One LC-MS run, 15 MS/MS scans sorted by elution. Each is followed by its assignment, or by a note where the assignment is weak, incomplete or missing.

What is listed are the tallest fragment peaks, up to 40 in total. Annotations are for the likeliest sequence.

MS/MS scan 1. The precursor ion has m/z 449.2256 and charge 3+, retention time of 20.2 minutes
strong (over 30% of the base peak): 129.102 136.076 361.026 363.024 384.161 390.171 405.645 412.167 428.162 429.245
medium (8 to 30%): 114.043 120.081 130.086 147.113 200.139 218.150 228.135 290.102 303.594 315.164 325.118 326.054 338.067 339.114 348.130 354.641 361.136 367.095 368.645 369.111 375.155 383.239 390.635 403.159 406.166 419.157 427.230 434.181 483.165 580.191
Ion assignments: 147.113 [y1], 129.102 [y1-H2O], 130.086 [y1-NH3], 136.076 [imm(Y)]
Best match: YEKDVADYKSK (weak, 60%)
Precursor neutral mass: 1344.655 Da

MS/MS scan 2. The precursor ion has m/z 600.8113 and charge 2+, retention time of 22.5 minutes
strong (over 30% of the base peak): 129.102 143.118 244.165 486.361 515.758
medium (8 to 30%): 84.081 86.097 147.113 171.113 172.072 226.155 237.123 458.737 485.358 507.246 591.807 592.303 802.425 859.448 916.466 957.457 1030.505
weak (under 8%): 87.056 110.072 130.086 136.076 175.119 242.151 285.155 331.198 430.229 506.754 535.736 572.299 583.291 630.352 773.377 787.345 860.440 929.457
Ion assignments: 147.113 [y1], 244.165 [y2], 331.198 [y3], 802.425 [y7], 859.448 [y8], 430.229 [y8++], 916.466 [y9], 458.737 [y9++], 1030.505 [y10], 515.758 [y10++], 572.299 [y11++], 171.113 [b2], 285.155 [b3], 957.457 [b10], 129.102 [y1-H2O], 130.086 [y1-NH3], 226.155 [y2-H2O], 506.754 [y10-H2O++], 507.246 [y10-NH3++], 143.118 [a2], 929.457 [a10], 591.807 [parent-H2O++], 592.303 [parent-NH3++], 172.072 [int NG], 84.081 [imm(K-NH3)], 86.097 [imm(L/I)], 87.056 [imm(N)]
Best match: GINGGPSRMSPK (very strong, 99%)
Modifications: none
Chemical formula: C49H85N17O16S
Cleavages seen: 8 of 11
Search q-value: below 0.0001
Protein: Ataxin-2-like protein (Atxn2l, Q7TQH0)
Position in protein: 398-409
Precursor neutral mass: 1199.608 Da
Stretches of unproven order: P6-M9

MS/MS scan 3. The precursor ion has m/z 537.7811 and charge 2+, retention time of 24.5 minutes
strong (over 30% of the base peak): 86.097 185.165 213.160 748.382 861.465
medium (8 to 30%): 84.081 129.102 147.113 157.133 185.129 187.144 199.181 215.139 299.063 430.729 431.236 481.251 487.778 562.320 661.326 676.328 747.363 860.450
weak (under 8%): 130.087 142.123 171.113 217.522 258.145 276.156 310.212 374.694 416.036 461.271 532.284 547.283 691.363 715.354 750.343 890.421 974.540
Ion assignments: 532.284 [y5], 661.326 [y6], 890.421 [y8], 185.129 [b2], 157.133 [a2], 86.097 [imm(L/I)]
Best match: AITQESVNGR (strong, 90%)
Modifications: none
Chemical formula: C43H75N15O17
Cleavages seen: 3 of 9
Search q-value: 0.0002
Protein: Keratin, type I cytoskeletal 23 (Krt23, Q99PS0)
Position in protein: 400-409
Precursor neutral mass: 1073.548 Da
Stretches of unproven order: A1-I2, T3-Q4, S6-R10
Likely co-fragmented peptide: LTIAEERDK (2+, m/z 537.79): 147.113 [y1], 215.139 [b2], 547.283 [y4], 676.328 [y5], 747.363 [y6], 860.450 [y7]

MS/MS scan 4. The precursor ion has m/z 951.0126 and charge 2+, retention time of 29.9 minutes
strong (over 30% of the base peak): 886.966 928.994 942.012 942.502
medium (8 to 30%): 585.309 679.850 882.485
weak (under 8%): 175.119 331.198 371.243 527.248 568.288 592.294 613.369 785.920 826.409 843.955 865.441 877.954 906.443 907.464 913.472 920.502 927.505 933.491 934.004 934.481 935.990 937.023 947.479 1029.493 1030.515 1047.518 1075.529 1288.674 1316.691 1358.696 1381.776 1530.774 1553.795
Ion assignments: 331.198 [y3], 1047.518 [y10], 1288.674 [y12], 1530.774 [y14], 843.955 [y15++], 371.243 [b3], 613.369 [b5], 785.920 [b14++], 877.954 [b16++], 1029.493 [y10-H2O], 1553.795 [b14-NH3], 942.012 [parent-H2O++], 942.502 [parent-NH3++]
Best match: TIRLELQGSNSRSQPSK (strong, 90%)
Modifications: none
Chemical formula: C78H137N27O28
Cleavages seen: 6 of 16
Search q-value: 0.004
Protein: Nucleolin (Ncl, P09405)
Position in protein: 553-569
Precursor neutral mass: 1900.011 Da
Stretches of unproven order: T1-I2, L4-E5, L6-Q7, G8-Q14, P15-S16

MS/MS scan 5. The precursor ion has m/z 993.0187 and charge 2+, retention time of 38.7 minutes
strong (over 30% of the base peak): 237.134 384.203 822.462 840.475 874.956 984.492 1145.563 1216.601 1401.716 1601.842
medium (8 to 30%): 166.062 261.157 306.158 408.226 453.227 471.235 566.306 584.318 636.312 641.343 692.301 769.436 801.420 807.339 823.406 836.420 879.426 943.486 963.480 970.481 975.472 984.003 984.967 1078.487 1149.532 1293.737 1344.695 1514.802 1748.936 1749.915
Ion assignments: 306.158 [y2], 692.301 [y5], 807.339 [y6], 1145.563 [y9], 1216.601 [y10], 1344.695 [y11], 1401.716 [y12], 1514.802 [y13], 1601.842 [y14], 801.420 [y14++], 874.956 [y15++], 943.486 [y16++], 237.134 [b2], 384.203 [b3], 471.235 [b4], 584.318 [b5], 641.343 [b6], 769.436 [b7], 840.475 [b8], 1293.737 [b12], 453.227 [b4-H2O], 566.306 [b5-H2O], 822.462 [b8-H2O], 984.003 [parent-H2O++]
Best match: VHFSIGKAPLKDEQEMR (very strong, 99%)
Modifications: none
Chemical formula: C87H141N25O26S
Cleavages seen: 11 of 16
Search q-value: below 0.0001
Protein: E3 ubiquitin-protein ligase MYCBP2 (Mycbp2, Q7TPH6)
Position in protein: 3039-3055
Precursor neutral mass: 1984.023 Da
Stretches of unproven order: P9-K11, E13-E15, M16-R17

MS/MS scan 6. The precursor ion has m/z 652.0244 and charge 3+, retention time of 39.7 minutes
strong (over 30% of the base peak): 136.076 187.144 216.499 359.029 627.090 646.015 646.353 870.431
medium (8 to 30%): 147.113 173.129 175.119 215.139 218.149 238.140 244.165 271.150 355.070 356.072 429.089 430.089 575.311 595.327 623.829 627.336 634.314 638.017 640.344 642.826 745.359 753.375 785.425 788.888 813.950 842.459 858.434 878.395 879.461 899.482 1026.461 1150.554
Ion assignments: 175.119 [y1], 238.140 [y4++], 623.829 [y12++], 813.950 [y16++], 842.459 [y17++], 271.150 [b2], 595.327 [b6], 745.359 [y7-NH3], 858.434 [y8-NH3], 646.015 [parent-H2O+++], 646.353 [parent-NH3+++]
Best match: NRGGPILGNVTISAERGSR (strong, 90%)
Modifications: none
Chemical formula: C80H140N30O27
Cleavages seen: 6 of 18
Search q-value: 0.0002
Protein: Mitotic-spindle organizing protein 2 (Mzt2, Q9CQ25)
Position in protein: 110-128
Precursor neutral mass: 1953.051 Da
Stretches of unproven order: N1-R2, G4-I6, G8-E15, R16-S18

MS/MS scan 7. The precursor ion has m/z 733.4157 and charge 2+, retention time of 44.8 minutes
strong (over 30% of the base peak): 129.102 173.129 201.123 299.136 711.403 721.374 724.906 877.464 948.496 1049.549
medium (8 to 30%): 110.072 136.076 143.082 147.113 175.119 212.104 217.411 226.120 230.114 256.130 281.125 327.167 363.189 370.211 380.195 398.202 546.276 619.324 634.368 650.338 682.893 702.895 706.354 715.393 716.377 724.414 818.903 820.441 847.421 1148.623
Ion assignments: 175.119 [y1], 634.368 [y13++], 682.893 [y14++], 256.130 [b3], 724.414 [parent-H2O++], 724.906 [parent-NH3++]
Best match: TPGPGAQSALRALAR (strong, 90%)
Modifications: none
Chemical formula: C62H108N22O19
Cleavages seen: 4 of 14
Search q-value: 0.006
Protein: Small ribosomal subunit protein uS11 (Rps14, P62264)
Position in protein: 107-121
Precursor neutral mass: 1464.817 Da
Stretches of unproven order: P4-A14
Likely co-fragmented peptide: AASSVTAGVASSLSEK (2+, m/z 732.88): 143.082 [b2], 147.113 [y1], 230.114 [b3], 363.189 [y3], 650.338 [y6], 721.374 [y7], 820.441 [y8], 877.464 [y9], 948.496 [y10], 1049.549 [y11], 1148.623 [y12]

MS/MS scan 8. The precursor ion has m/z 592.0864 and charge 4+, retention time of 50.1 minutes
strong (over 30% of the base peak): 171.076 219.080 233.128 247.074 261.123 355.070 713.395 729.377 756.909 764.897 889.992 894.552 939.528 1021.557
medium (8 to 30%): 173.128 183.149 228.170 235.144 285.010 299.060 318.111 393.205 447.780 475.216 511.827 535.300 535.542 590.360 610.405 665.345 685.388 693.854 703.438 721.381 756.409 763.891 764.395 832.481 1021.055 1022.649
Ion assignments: 894.552 [y8], 447.780 [y8++], 1022.649 [y9], 511.827 [y9++], 703.438 [y13++], 832.481 [y15++], 889.992 [y16++], 939.528 [y17++], 1021.055 [y18++], 713.395 [y19+++], 535.300 [y19++++], 228.170 [b2], 475.216 [int PYVD], 1021.557 [y18++ M+1]
Best match: KVPYVDEEGNLVKPLRPNGIK (strong, 90%)
Modifications: none
Chemical formula: C107H177N29O31
Cleavages seen: 8 of 20
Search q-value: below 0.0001
Protein: UDP-N-acetylhexosamine pyrophosphorylase-like protein 1 (Uap1l1, Q3TW96)
Position in protein: 360-380
Precursor neutral mass: 2364.316 Da
Stretches of unproven order: K1-V2, G9-V12, P14-K21

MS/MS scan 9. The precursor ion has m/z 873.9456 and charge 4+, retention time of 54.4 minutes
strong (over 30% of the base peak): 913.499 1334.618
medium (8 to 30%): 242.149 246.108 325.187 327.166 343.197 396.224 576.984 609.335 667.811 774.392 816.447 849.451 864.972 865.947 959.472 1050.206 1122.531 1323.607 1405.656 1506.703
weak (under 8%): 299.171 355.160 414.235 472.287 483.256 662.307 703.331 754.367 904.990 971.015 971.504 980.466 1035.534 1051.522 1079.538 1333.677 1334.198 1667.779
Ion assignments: 816.447 [y14++], 864.972 [y15++], 576.984 [y15+++], 913.499 [y16++], 609.335 [y16+++], 971.015 [y17++], 1035.534 [y18++], 1333.677 [y24++], 1050.206 [y28+++], 246.108 [b3], 1667.779 [b16], 904.990 [y16-NH3++], 327.166 [b4-H2O], 325.187 [int VPQ], 355.160 [int PQE], 483.256 [int PQEK]
Best match: SASVPQEKPSSPEVEDPPPYLSGDELLGRQRK (strong, 90%)
Modifications: none
Chemical formula: C151H242N42O53
Cleavages seen: 8 of 31
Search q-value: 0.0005
Protein: Mitochondrial tRNA methylthiotransferase CDK5RAP1 (Cdk5rap1, Q8BTW8)
Position in protein: 69-100
Precursor neutral mass: 3491.753 Da
Stretches of unproven order: S1-S3, P5-K8, P9-V14, P19-K32
Likely co-fragmented peptide: LQTAPDYGQGMNPISR (2+, m/z 874.43): 242.149 [b2], 343.197 [b3], 414.235 [b4], 472.287 [y4], 774.392 [y7], 959.472 [y9], 1122.531 [y10], 1334.618 [y12], 1405.656 [y13], 1506.703 [y14]

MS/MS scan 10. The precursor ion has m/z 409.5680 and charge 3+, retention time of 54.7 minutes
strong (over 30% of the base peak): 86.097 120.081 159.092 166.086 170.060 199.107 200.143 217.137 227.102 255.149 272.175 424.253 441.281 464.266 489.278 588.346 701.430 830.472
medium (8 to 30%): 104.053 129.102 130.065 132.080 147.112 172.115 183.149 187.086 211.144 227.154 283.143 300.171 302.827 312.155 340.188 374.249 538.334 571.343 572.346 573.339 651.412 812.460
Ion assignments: 147.112 [y1], 374.249 [y3], 489.278 [y4], 588.346 [y5], 701.430 [y6], 830.472 [y7], 464.266 [y8++], 300.171 [b2], 129.102 [y1-H2O], 812.460 [y7-H2O], 272.175 [a2], 183.149 [int LP-CO], 199.107 [int PE-CO], 211.144 [int LP], 227.102 [int PE], 340.188 [int LPE], 86.097 [imm(L/I)], 159.092 [imm(W)]
Best match: WLPELVDRAK (very strong, 99%)
Modifications: none
Chemical formula: C57H91N15O15
Cleavages seen: 7 of 9
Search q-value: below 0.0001
Protein: Methylmalonate-semialdehyde/malonate-semialdehyde dehydrogenase [acylating], mitochondrial (Aldh6a1, Q9EQ20)
Position in protein: 332-341
Precursor neutral mass: 1225.682 Da
Stretches of unproven order: W1-L2, R8-A9

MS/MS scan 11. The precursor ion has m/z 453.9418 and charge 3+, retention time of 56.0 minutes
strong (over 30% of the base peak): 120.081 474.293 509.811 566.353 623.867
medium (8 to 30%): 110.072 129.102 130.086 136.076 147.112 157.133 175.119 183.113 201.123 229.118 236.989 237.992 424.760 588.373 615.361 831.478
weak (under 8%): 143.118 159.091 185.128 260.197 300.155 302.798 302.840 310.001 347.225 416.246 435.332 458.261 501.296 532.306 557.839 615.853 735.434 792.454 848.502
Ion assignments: 175.119 [y1], 848.502 [y6], 424.760 [y6++], 474.293 [y7++], 509.811 [y8++], 566.353 [y9++], 623.867 [y10++], 229.118 [b2], 831.478 [y6-NH3], 416.246 [y6-NH3++], 501.296 [y8-NH3++], 557.839 [y9-NH3++], 201.123 [a2], 157.133 [int LA-CO], 185.128 [int LA], 300.155 [int DLA], 120.081 [imm(F)]
Best match: LDLAVFKERLR (very strong, 99%)
Modifications: none
Chemical formula: C62H106N18O16
Cleavages seen: 6 of 10
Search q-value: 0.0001
Protein: Isoform 3 of 2-oxoglutarate dehydrogenase complex component E1 (Ogdh, Q60597-3)
Position in protein: 172-182
Precursor neutral mass: 1358.804 Da
Stretches of unproven order: F6-L10

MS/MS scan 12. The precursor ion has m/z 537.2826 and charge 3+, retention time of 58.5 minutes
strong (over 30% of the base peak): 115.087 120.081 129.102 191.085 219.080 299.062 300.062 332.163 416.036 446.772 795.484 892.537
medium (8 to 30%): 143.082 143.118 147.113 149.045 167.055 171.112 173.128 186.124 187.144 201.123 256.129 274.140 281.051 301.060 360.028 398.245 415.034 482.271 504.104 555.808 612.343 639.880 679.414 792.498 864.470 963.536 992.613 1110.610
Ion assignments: 147.113 [y1], 864.470 [y7], 963.536 [y8], 482.271 [y8++], 1110.610 [y9], 555.808 [y9++], 612.343 [y10++], 143.082 [b2], 129.102 [y1-H2O], 115.087 [a2], 120.081 [imm(F)]
Best match: AAEDLFVNIRGYNK (strong, 90%)
Modifications: none
Chemical formula: C72H112N20O22
Cleavages seen: 6 of 13
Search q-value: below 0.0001
Protein: Nck-associated protein 1 (Nckap1, P28660)
Position in protein: 306-319
Precursor neutral mass: 1608.826 Da
Stretches of unproven order: E3-D4, N8-N13

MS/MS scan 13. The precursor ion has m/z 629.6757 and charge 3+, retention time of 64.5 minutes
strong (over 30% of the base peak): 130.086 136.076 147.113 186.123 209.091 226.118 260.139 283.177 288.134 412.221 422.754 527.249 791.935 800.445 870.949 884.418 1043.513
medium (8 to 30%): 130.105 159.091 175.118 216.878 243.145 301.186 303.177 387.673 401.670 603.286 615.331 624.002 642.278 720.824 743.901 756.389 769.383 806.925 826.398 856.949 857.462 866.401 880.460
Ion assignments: 147.113 [y1], 422.754 [y7++], 743.901 [y12++], 800.445 [y13++], 288.134 [b2], 1043.513 [b8], 806.925 [b13++], 870.949 [b14++], 130.086 [y1-NH3], 791.935 [y13-NH3++], 260.139 [a2], 624.002 [parent-NH3+++], 159.091 [imm(W)]
Best match: TWLERELDALRTQQK (strong, 90%)
Modifications: none
Chemical formula: C82H135N25O26
Cleavages seen: 5 of 14
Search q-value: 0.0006
Protein: Angiomotin-like protein 1 (Amotl1, Q9D4H4)
Position in protein: 646-660
Precursor neutral mass: 1886.005 Da
Stretches of unproven order: T1-W2, E4-D8, A9-Q13

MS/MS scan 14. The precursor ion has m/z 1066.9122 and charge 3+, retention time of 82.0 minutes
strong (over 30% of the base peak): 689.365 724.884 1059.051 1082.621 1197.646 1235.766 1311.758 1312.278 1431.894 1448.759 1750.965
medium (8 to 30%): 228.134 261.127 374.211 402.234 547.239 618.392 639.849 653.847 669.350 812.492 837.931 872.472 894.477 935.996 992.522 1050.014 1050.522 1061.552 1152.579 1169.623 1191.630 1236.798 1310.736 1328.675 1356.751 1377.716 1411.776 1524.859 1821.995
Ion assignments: 1082.621 [y10], 1197.646 [y11], 1310.736 [y12], 1411.776 [y13], 1524.859 [y14], 1750.965 [y16], 1821.995 [y17], 1169.623 [b11], 653.847 [b12++], 1377.716 [b13], 689.365 [b13++], 1448.759 [b14], 724.884 [b14++], 837.931 [b16++], 894.477 [b17++], 1059.051 [b20++], 935.996 [b18-H2O++], 228.134 [int LN]
Best match: VLNATVQRTADHAAPEITLDPLEIVGGEIR (strong, 90%)
Modifications: none
Chemical formula: C139H232N40O46
Cleavages seen: 9 of 29
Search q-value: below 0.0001
Protein: HECT domain E3 ubiquitin protein ligase 4 (Hectd4, E9Q2E4)
Position in protein: 3993-4022
Precursor neutral mass: 3197.715 Da
Stretches of unproven order: V1-D11, P15-E16, P21-R30

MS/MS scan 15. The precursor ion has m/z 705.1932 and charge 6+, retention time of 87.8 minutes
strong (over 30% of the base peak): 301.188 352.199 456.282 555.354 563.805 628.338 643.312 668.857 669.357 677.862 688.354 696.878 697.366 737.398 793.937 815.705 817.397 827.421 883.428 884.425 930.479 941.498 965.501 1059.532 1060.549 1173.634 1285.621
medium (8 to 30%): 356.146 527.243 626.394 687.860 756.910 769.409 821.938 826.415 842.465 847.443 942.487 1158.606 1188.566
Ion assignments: 688.354 [y5], 817.397 [y6], 930.479 [y7], 1059.532 [y8], 1188.566 [y9], 1285.621 [y10], 643.312 [y10++], 456.282 [b4], 555.354 [b5], 626.394 [b6], 842.465 [b8], 756.910 [b15++], 821.938 [b16-NH3++], 356.146 [int PEE]
Best match: KDVLVATDVASKGLDFPAIQHVINYDMPEEIENYVHR (strong, 90%)
Modifications: none
Chemical formula: C189H293N49O59S
Cleavages seen: 11 of 36
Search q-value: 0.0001
Protein: Probable ATP-dependent RNA helicase DDX41 (Ddx41, Q91VN6)
Position in protein: 483-519
Precursor neutral mass: 4225.116 Da
Stretches of unproven order: K1-L4, T7-D8, V9-D15, F16-M27, N33-R37

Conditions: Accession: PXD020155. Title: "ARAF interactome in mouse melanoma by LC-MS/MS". Derived from Mus musculus. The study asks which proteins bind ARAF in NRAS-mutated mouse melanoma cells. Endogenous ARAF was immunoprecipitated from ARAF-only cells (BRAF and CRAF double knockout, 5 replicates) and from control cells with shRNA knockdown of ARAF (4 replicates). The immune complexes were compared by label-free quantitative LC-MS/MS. Proteins were digested with trypsin. Precursors were fragmented using HCD; instrument: Q Exactive HF-X.